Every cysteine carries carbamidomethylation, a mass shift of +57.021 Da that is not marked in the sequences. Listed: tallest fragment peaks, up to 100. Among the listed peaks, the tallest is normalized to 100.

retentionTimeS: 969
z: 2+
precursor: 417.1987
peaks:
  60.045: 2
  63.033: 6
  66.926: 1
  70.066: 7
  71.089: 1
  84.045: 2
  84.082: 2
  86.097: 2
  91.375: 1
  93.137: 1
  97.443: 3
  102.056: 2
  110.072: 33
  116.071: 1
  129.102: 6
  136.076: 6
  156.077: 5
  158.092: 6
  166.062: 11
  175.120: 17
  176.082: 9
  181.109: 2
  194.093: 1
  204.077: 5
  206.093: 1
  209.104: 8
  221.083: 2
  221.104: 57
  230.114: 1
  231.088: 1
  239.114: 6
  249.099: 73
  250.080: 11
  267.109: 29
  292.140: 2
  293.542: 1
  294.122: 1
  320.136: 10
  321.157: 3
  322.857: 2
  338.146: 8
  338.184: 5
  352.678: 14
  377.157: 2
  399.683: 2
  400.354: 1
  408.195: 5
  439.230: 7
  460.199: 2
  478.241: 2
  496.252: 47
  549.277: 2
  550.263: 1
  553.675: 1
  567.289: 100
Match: EHAGTYR (99%)
Modifications: none
Explained intensity: 72%
Cleavages seen: 6 of 6
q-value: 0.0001
Order taken from the database: none
Peak labels:
* 567.289 = y(5)
* 249.099 = b(2)-H2O
* 496.252 = y(4)
* 110.072 = imm. H
* 267.109 = b(2)
* 175.120 = y(1)
* 352.678 = y(6)++
* 320.136 = b(3)-H2O
* 338.146 = b(3)
* 209.104 = int. HA
* 439.230 = y(3)
* 136.076 = imm. Y
* 158.092 = y(1)-NH3
* 239.114 = a(2)
* 408.195 = precursor-H2O++
* 338.184 = y(2)
* 321.157 = y(2)-NH3
* 549.277 = y(5)-H2O
* 84.045 = imm. E-H2O
* 478.241 = y(4)-H2O
* 377.157 = b(4)-H2O
* 102.056 = a(1)
* 181.109 = int. HA-CO
* 550.263 = y(5)-NH3
* 230.114 = int. AGT

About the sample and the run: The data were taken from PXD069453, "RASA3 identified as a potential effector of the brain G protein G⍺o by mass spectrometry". The sample derives from Mus musculus. The sample: material: whole brain lysate immunoprecipitate; treatment: anti-Gαo IP, GTPγS; dose: 100 µM nucleotide; extract: gel plug in-gel tryptic digest. The peptides result from digestion with trypsin. Fragmentation by HCD; spectra measured on Q Exactive Plus.